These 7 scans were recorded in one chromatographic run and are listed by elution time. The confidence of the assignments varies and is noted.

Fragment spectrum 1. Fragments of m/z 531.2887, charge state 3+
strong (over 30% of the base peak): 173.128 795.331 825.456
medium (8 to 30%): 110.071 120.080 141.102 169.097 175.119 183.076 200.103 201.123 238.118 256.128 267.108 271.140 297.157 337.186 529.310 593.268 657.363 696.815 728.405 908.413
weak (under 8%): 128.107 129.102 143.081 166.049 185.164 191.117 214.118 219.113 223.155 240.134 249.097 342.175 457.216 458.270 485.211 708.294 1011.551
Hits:
  AQAAAPASVPAQAPK[+58.0055]R - 75%
  none of these - 25%
Measured neutral mass: 1590.844 Da
Annotation:
y1 175.119
y3 458.270
y4 529.310
y5 657.363
y6 728.405
y7 825.456
y9 1011.551
b2 200.103
b3 271.140
b4 342.175
b2-NH3 183.076
int. AAA 214.118
int. PAS-H2O 238.118
int. AAP 240.134
int. PAS 256.128
int. PAQ 297.157

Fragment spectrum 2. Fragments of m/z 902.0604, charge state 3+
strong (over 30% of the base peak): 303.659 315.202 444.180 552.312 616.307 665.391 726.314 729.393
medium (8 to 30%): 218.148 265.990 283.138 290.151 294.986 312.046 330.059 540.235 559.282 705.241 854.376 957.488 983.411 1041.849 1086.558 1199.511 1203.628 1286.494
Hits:
  GRDDPGQQETDSSEDEDIIGPM[+15.9949]PAK via the M+1 peak - 95%
Monoisotopic mass: 2702.1613 Da | Taxon: Homo sapiens | Measured neutral mass: 2703.159 Da (M+1 peak)
Annotation:
y2 218.148
y3 315.202
y5 559.282
y6 616.307
y7 729.393
y9 957.488
y10 1086.558
b4 444.180
b7 726.314
b8 854.376
b9 983.411
b11 1199.511
b12 1286.494
y6-CH4SO 552.312
y7-CH4SO 665.391
int. PGQ 283.138
int. PGQQE 540.235

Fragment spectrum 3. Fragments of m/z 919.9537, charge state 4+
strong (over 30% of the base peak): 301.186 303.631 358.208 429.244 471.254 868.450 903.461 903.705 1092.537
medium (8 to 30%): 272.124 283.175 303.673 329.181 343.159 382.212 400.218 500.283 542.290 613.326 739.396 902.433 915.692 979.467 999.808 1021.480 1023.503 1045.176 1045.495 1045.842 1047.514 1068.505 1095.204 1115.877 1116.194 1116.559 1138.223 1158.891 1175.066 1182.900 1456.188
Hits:
  KAEAAAAAM[+15.9949]ATPARPGEAEDAAERPLQDEPAAAAGPGK via the M+3 peak - 85%
  none of these - 15%
Monoisotopic mass: 3672.7802 Da | Taxon: Homo sapiens | Measured neutral mass: 3675.786 Da (M+3 peak)
Annotation:
y3 301.186
y4 358.208
y5 429.244
y6 500.283
y9 739.396
y10 868.450
y33+++ 1068.505
y35+++ 1115.877
y36+++ 1158.891
b3 329.181
b4 400.218
b5 471.254
b6 542.290
b7 613.326
b10 902.433
y3-H2O 283.175
y21-H2O++ 1023.503
b4-H2O 382.212
int. AEA 272.124
int. AEAA 343.159

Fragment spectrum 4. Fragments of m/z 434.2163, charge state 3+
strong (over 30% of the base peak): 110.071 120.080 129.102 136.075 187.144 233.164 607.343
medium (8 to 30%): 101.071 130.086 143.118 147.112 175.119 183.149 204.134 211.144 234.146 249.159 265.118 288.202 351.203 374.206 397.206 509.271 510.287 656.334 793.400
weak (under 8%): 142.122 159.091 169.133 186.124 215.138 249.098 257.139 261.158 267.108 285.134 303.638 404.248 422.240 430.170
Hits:
  TLYEHFSAFGK via the M+1 peak - 99%
Monoisotopic mass: 1298.6295 Da | Taxon: Homo sapiens | Measured neutral mass: 1299.627 Da (M+1 peak)
Annotation:
y1 147.112
y2 204.134
y3 351.203
y4 422.240
y5 509.271
y6 656.334
y7 793.400
y7++ 397.206
b2 215.138
y1-H2O 129.102
y1-NH3 130.086
y2-H2O 186.124
a2 187.144
int. EH-H2O 249.098
int. HF-CO 257.139
int. EH 267.108
int. HF 285.134
int. YEH 430.170
imm(H) 110.071
imm(F) 120.080
imm(Y) 136.075

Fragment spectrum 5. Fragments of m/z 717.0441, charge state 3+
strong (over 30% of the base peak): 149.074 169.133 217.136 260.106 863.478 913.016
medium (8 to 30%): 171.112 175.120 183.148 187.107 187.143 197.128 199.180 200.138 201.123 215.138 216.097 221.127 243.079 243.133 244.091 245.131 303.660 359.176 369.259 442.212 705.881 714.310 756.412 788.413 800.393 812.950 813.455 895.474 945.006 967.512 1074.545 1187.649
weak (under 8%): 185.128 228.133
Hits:
  MQVTITLTSPIIREENM[+15.9949]R via the M+1 peak - 60%
  none of these - 40%
Measured neutral mass: 2148.110 Da (M+1 peak)
Annotation:
y1 175.120
y13++ 788.413
y15++ 895.474
y16++ 945.006
b2 260.106
b3 359.176
y13-CH4SO++ 756.412
y15-CH4SO++ 863.478
y16-CH4SO++ 913.016
b2-NH3 243.079
b4-H2O 442.212

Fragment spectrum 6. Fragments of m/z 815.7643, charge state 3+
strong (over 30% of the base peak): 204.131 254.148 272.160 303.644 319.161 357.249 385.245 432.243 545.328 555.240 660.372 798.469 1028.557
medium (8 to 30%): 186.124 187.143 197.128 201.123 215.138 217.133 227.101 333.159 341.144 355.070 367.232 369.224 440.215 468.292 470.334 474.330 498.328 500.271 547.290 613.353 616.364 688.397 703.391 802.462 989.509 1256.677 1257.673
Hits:
  M[+15.9949]K[+57.0215]TILSNQTVDIPENVDITLK - 35%
  none of these - 65%
Measured neutral mass: 2444.271 Da
Annotation:
y4 474.330
y7 802.462
y9 1028.557
y11 1256.677
b2 333.159
b4 547.290
b5 660.372
b8 989.509
y11 isotope 1257.673

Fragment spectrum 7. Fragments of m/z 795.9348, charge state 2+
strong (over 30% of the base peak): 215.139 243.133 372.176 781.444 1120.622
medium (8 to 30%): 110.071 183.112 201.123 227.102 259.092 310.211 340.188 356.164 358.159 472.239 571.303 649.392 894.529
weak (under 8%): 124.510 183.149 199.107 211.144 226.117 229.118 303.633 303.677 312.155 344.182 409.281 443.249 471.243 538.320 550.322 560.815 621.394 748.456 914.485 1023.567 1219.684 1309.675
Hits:
  IEEVPELPLVVED[-18.0106]K - 90%
Monoisotopic mass: 1589.8552 Da | Precursor mass error: -0.1 ppm | Taxon: Homo sapiens | Measured neutral mass: 1589.855 Da
Annotation:
y4 472.239
y5 571.303
y7 781.444
y8 894.529
y9 1023.567
y10 1120.622
y10++ 560.815
y11 1219.684
b2 243.133
b3 372.176
b4 471.243
y2-H2O 226.117
y2-NH3 227.102
a2 215.139
a3 344.182
a4 443.249
int. LP-CO 183.149
int. EV-CO 201.123
int. LP 211.144
int. EV 229.118
int. EE 259.092
int. PLV 310.211
int. PEL 340.188
int. EEV 358.159
int. PLVV 409.281
int. PLVVE 538.320
int. PELPL 550.322
int. PELPLV 649.392

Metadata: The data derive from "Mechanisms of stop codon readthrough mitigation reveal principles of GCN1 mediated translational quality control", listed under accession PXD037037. Organisms in this study: Caenorhabditis elegans and Homo sapiens. The proteins were cleaved with trypsin. Data were collected with HCD fragmentation on Q Exactive HF.